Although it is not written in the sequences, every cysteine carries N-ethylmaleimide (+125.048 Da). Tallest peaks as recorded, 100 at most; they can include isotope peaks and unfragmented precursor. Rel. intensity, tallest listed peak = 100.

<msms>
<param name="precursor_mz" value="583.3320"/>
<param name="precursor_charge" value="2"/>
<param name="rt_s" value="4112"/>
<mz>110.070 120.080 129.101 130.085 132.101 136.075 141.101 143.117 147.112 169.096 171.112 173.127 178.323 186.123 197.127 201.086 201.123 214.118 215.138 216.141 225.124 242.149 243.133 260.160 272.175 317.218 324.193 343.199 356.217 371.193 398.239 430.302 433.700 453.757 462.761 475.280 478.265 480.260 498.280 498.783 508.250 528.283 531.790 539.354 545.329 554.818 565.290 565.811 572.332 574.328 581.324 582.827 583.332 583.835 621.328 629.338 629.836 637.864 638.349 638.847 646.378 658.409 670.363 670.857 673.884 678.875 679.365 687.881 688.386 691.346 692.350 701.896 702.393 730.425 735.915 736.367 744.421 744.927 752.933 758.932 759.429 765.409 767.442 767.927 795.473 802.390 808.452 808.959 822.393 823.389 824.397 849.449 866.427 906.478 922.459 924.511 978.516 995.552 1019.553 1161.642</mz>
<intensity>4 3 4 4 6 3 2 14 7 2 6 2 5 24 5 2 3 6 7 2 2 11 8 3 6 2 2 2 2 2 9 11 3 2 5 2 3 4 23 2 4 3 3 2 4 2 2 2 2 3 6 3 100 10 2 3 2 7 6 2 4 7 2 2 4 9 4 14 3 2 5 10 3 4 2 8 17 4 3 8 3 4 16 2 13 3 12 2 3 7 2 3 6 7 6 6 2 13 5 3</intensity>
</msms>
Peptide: GIAEHIDLGIK
Conf.: 0.99
Elemental formula: C52H88N14O16
Matched intensity: 48%
Bonds covered: 10 of 10
Ion assignments:
prec++: 583.332
y9++: 498.280
a2: 143.117
y7: 795.473
y9: 995.552
y4: 430.302
b3: 242.149
prec++ iso1: 583.835
y7++: 398.239
b7: 736.367
y1: 147.112
y6: 658.409
b9: 906.478
b2: 171.112
y8: 924.511
b10: 1019.553
y8++: 462.761
b5: 508.250
y1-H2O: 129.101
imm. H: 110.070
y5: 545.329
y1-NH3: 130.085
b8: 849.449
prec-H2O++: 574.328
b6: 621.328
y9++ iso1: 498.783
y8-H2O++: 453.757
b4: 371.193
y10++: 554.818
y9-NH3: 978.516
y3: 317.218
a4: 343.199

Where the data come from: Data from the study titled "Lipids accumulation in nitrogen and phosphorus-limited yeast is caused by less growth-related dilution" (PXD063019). Organisms in this study: Yarrowia lipolytica and Rhodotorula toruloides. Sample conditions: strain: IFO0880; material: cells; method: label-free data-dependent acquisition, Orbitrap Fusion Lumos. The peptides result from digestion with trypsin. Acquired with HCD fragmentation.